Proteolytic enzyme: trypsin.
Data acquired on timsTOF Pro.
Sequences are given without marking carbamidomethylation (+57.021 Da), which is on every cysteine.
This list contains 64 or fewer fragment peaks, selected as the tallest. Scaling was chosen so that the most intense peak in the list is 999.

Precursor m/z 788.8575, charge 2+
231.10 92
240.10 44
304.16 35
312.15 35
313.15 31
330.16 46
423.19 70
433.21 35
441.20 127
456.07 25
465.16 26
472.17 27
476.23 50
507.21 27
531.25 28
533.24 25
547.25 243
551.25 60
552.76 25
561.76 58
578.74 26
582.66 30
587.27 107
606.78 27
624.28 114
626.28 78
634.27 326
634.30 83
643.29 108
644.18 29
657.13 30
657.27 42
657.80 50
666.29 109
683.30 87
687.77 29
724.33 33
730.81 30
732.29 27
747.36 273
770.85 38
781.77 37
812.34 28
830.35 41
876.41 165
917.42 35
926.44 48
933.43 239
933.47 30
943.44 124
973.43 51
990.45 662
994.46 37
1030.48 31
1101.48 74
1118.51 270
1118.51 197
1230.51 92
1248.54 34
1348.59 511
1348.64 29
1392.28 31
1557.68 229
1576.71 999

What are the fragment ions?
231.10 is internal-TE | 304.16 is y2 | 312.15 is b3-H2O | 330.16 is b3 | 441.20 is b4-H2O | 547.25 is y4 | 551.25 is y10-NH3(2+) | 587.27 is b5 | 624.28 is y11(2+) | 626.28 is b6-H2O | 634.27 is y5 | 666.29 is y12-NH3(2+) | 683.30 is b7-H2O | 724.33 is y13(2+) | 747.36 is y6 | 812.34 is b8-H2O | 830.35 is b8 | 876.41 is y7 | 933.43 is y8 | 943.44 is b9 | 973.43 is y9-NH3 | 990.45 is y9 | 1030.48 is b10 | 1101.48 is y10-NH3 | 1118.51 is y10 | 1230.51 is y11-NH3 | 1348.59 is y12 | 1576.71 is parent

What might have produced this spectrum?
  EVTEQGGELSNEER (99%)